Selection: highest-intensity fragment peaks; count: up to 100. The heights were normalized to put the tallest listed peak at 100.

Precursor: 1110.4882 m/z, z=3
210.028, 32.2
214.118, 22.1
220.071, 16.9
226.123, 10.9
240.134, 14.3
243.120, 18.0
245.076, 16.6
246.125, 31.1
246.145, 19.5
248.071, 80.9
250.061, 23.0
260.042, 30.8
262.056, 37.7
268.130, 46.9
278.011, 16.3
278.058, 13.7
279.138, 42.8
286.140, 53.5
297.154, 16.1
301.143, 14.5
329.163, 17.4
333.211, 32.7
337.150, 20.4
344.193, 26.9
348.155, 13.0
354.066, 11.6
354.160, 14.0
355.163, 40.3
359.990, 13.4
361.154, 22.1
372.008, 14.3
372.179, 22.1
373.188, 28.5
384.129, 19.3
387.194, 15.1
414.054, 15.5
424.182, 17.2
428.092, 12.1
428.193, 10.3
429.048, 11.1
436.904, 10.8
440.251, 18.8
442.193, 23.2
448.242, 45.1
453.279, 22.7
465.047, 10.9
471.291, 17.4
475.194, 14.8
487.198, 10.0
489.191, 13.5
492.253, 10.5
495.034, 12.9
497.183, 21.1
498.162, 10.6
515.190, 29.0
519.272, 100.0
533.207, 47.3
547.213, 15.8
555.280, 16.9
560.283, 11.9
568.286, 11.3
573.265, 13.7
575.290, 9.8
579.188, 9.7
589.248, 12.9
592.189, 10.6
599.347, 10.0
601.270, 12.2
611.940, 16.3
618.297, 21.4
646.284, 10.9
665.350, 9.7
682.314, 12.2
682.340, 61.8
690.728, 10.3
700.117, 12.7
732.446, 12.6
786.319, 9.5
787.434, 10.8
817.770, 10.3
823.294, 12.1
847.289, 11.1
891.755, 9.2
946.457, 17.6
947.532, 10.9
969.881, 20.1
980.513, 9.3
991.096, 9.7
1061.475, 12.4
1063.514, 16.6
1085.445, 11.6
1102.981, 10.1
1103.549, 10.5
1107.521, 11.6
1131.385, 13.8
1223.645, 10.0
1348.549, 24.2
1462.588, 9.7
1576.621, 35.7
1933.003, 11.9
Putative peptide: ISDEGVAEDEFDKDGDVDNFEESSTQPINK
How sure: 0.60
Lower-ranked matches: another sequence or form [0.40]
Measured neutral mass: 3328.443 Da
Interpreted peaks:
y4-H2O 453.279
y4 471.291
y5 599.347
y7 787.434

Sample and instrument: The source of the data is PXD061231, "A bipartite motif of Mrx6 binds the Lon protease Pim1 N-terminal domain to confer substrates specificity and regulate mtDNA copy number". Origin (species): Saccharomyces cerevisiae. Experimental condition: material: mitochondria. Protease used: trypsin. Instrument = impact II. Fragments with a clear isotope pattern were recalculated as singly charged ions.